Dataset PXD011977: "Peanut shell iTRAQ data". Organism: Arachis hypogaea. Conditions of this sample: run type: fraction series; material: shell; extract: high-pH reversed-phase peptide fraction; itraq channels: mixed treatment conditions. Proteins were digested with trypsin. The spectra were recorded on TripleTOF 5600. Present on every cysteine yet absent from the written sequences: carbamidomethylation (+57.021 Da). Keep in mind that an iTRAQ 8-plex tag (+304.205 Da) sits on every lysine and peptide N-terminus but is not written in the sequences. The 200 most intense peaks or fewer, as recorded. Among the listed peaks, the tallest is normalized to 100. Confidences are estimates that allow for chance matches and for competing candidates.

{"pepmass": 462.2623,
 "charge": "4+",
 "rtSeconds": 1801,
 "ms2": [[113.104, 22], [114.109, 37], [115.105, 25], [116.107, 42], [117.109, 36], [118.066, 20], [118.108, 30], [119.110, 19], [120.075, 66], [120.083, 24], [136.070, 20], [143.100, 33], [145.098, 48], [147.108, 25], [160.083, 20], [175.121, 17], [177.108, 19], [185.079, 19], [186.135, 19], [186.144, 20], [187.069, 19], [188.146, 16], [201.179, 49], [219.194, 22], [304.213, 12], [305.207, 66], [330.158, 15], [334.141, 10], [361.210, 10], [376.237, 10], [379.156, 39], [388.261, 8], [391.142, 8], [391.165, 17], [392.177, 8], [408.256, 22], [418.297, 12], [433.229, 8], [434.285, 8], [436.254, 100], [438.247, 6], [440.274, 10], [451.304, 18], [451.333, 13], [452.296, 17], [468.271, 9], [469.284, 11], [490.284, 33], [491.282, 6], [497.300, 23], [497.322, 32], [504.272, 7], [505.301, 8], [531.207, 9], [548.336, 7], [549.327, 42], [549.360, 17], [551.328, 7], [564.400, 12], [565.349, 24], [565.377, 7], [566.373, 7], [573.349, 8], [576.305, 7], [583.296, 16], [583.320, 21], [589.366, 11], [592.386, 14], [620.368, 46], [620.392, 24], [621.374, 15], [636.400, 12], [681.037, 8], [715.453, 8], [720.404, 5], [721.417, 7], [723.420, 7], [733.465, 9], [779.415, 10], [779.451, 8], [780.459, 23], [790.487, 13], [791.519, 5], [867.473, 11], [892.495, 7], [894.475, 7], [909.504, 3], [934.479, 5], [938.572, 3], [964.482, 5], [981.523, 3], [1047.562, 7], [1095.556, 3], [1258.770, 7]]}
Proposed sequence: MIALGFEGSANK (confidence 99%)
Chemical formula: C68[13C]14H136N20[15N]2O23S | Monoisotopic mass: 1845.0280 Da | Precursor mass error: -4.3 ppm | Bonds covered: 9 of 11 | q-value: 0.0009 | Source protein: N(6)-L-threonylcarbamoyladenine synthase (Ahy_A03g014793, A0A445DYR2) | Protein positions: 1-12 | Measured neutral mass: 1845.020 Da | Order not fixed by the main ion series: A10-K12
Fragment annotation: 436.254 b1, 620.368 b3, 116.107 reporter, 549.327 b2, 114.109 reporter, 117.109 reporter, 118.108 reporter, 115.105 reporter, 780.459 y5, 408.256 a1, 113.104 reporter, 119.110 reporter, 391.165 GFEG internal, 621.374 b3 iso1, 592.386 a3, 790.487 b5, 636.400 y3, 334.141 GFE internal, 733.465 b4, 434.285 y1-NH3, 715.453 b4-H2O, 723.420 y4, 548.336 y2-NH3, 1095.556 y8-H2O, 909.504 y6